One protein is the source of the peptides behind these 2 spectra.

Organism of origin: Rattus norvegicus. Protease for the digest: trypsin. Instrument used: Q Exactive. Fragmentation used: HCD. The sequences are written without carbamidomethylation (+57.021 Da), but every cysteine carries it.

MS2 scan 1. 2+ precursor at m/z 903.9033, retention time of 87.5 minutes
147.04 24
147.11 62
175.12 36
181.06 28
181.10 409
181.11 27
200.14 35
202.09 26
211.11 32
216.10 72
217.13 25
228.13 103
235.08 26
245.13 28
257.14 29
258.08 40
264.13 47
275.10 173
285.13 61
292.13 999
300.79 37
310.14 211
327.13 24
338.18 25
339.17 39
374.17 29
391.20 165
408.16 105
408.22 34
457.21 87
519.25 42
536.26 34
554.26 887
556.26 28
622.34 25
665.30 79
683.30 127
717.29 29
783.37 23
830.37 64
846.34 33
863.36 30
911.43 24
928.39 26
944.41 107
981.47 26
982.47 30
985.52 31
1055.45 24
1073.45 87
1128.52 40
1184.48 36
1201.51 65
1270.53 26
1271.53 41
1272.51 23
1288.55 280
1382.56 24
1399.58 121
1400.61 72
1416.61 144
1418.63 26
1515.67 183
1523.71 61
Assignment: YQVQSQENFEPFM[+31.9898]K
Assignment confidence: good, 90%
Explained peaks:
292.13,b2
554.26,y4
1288.55,y10
310.14,y2
1515.67,y12
275.10,b2-17
391.20,b3
1416.61,y11
683.30,y5
1399.58,y11-17
944.41,y7
408.16,internal PFM[+31.9898]
228.13,internal QV
1073.45,y8
457.21,y3
665.30,y5-18
216.10,internal QS
1201.51,y9
830.37,y6
147.11,y1
264.13,a2
519.25,b4
1271.53,y10-17
1184.48,y9-17
200.14,internal QV-28
374.17,b3-17
245.13,internal PF
1270.53,y10-18
217.13,internal PF-28
1055.45,y8-18

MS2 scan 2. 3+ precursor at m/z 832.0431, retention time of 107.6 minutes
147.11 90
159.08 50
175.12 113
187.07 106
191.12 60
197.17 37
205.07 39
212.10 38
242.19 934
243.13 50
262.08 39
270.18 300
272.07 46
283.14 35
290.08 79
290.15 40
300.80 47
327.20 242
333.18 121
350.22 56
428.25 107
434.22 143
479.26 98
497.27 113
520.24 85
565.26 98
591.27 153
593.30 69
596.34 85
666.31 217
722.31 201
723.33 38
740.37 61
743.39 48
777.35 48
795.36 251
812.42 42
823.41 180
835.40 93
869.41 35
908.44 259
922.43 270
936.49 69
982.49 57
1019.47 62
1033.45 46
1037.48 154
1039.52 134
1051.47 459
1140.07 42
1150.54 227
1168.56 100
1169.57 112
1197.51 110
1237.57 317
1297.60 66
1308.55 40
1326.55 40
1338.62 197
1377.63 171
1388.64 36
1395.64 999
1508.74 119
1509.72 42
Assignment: VIHNEFT[+27.9949]LGEECELETMTGEK
Assignment confidence: good, 85%
Explained peaks:
908.44,y8
795.36,y7
1150.54,b10-18
666.31,y6
1037.48,y9
434.22,y4
1039.52,b9
333.18,y3
1197.51,y10
1168.56,b10
565.26,y5
147.11,y1
593.30,b5
1297.60,b11
1019.47,y9-18
740.37,b6
982.49,b8
350.22,b3
777.35,y7-18
1326.55,y11
1308.55,y11-18
869.41,b7

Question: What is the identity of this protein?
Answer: Fatty acid-binding protein, liver (Fabp1, P02692).

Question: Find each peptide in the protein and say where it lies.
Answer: YQVQSQENFEPFMK (7-20), VIHNEFTLGEECELETMTGEK (58-78).

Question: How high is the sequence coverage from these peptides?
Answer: Sequence coverage is 28% (35 of 127 residues).